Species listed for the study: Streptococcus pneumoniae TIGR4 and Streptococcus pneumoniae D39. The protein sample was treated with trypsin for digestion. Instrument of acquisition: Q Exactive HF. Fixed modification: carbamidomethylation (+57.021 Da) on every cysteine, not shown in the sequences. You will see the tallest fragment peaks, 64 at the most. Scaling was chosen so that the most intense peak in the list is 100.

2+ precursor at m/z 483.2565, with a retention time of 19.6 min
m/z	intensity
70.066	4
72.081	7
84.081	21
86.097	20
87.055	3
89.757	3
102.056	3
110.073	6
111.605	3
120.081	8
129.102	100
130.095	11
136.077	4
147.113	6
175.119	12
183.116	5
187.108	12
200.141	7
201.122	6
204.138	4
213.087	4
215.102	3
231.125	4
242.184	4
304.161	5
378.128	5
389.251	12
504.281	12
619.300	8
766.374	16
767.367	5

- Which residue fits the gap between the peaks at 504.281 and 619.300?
  It works out to 115.019, which fits aspartate (D) (residue mass 115.027).

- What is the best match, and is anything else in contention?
  1. AKFDDLTR	high

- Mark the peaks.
  84.081 (imm. K-NH3), 86.097 (imm. L/I), 120.081 (imm. F), 175.119 (y1), 183.116 (b2-NH3), 200.141 (b2), 378.128 (int FDD), 389.251 (y3), 504.281 (y4), 619.300 (y5), 766.374 (y6)

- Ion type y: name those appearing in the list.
  y1, y3, y4, y5 and y6.

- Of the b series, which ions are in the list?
  b2.

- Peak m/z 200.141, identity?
  It is b2 at m/z 200.141: the first 2 residues (AK), charge 1+.